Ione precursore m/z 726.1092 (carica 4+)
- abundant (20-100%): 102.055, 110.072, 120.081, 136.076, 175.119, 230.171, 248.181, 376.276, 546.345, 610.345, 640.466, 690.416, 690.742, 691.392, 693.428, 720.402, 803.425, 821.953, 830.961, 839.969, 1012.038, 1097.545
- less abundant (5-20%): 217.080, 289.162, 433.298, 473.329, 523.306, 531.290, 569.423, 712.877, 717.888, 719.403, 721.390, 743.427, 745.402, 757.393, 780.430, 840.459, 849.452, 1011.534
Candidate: (tmt)-EVSYNALASHIISEDGDNPEVGEAR
Conf.: 0.60
Alternative assignments: none found
Precursor neutral mass: 2900.408 Da
Peak annotations:
102.06 → E immonium
110.07 → H immonium
136.08 → Y immonium
175.12 → y1
230.17 → intact tag
531.29 → y5
757.39 → y7

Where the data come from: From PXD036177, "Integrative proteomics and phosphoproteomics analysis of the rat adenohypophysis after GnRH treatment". Origin (species): Rattus norvegicus. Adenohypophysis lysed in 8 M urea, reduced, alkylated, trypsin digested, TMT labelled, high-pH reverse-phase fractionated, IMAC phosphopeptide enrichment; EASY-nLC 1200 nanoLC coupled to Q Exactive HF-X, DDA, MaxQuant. Experimental condition: material: adenohypophysis; multiplexed conditions: negative control and GnRH (gonadorelin) treated. The digestion used trypsin. Peptides were fragmented with HCD.